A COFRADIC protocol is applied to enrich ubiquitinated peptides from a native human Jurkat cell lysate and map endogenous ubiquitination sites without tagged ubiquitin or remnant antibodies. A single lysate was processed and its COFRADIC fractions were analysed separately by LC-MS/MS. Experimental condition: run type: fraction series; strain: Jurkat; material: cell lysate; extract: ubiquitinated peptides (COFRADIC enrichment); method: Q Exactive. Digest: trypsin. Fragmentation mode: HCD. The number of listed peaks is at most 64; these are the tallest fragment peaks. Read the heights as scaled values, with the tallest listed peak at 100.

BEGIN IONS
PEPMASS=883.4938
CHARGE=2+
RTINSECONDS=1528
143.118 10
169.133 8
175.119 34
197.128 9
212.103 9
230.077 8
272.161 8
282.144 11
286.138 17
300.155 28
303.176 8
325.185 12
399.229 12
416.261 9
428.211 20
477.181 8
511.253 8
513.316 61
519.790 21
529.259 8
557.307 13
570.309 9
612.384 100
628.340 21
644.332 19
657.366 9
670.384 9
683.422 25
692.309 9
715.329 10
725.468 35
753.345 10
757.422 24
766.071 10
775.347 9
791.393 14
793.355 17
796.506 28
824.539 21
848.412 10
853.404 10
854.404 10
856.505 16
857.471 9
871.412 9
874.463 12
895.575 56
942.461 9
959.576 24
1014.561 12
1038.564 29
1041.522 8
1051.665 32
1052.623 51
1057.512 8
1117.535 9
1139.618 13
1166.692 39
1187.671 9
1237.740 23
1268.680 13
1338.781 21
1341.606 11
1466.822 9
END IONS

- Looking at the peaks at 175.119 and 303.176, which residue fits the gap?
  Here the gap is 128.057, a match for glutamine (Q) with its residue mass of 128.059.

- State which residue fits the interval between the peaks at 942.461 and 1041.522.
  The difference is 99.061, which corresponds to valine (V), residue mass 99.068.

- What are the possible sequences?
  (ac)-KEQTADGVAVIPVLQR (very strong, 98%)

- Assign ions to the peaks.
  143.118 (a1), 169.133 (internal PV-CO), 175.119 (y1), 197.128 (internal PV), 272.161 (a2), 282.144 (b2-H2O), 300.155 (b2), 303.176 (y2), 399.229 (y3-NH3), 416.261 (y3), 428.211 (b3), 511.253 (b4-H2O), 529.259 (b4), 612.384 (y5), 715.329 (b6), 725.468 (y6), 824.539 (y7), 853.404 (b8-H2O), 854.404 (b8-NH3), 871.412 (b8), 895.575 (y8), 942.461 (b9), 1041.522 (b10), 1051.665 (y10), 1166.692 (y11), 1237.740 (y12), 1338.781 (y13), 1466.822 (y14)

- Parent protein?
  ADP-sugar pyrophosphatase (NUDT5, Q9UKK9), residues 55 to 70.

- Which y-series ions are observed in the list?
  y1, y2, y3, y5, y6, y7, y8, y10, y11, y12, y13 and y14.

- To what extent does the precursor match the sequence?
  Computed m/z 883.4940, giving -0.2 ppm error.

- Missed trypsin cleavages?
  1 missed, following K1.